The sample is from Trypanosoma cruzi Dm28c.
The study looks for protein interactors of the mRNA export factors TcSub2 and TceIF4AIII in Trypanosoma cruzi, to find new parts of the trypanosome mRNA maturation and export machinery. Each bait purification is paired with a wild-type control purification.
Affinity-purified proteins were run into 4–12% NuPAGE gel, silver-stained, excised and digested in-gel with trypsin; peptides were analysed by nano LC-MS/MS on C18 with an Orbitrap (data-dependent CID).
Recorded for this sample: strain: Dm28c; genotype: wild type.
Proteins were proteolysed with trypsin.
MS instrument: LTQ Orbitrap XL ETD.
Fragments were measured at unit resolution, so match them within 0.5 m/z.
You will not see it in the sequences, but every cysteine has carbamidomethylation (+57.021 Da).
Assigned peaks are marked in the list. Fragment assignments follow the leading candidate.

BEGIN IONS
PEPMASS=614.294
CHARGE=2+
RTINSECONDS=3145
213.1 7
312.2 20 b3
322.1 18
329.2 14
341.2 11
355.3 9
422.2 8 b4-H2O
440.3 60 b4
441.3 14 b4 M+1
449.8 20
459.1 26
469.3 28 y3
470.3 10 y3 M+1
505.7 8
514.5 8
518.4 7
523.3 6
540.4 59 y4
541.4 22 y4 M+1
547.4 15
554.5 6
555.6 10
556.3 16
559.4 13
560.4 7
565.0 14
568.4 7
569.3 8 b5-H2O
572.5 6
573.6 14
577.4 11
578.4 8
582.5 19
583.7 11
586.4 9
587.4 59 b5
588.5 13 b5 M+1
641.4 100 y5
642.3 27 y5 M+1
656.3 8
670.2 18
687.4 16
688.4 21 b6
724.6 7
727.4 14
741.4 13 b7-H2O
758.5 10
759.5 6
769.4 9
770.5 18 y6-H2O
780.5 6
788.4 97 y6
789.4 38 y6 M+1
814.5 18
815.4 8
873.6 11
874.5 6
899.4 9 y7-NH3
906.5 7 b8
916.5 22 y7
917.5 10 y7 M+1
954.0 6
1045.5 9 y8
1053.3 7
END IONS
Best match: [+26.0157]-VGEQFTAM[+15.9949]FR
Est. probability: 0.90
PTMs: an acetaldehyde adduct on the N-terminus and oxidation on M8; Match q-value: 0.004; Observed mass: 1226.573 Da; Stretches of unproven order: V1-G2, F9-R10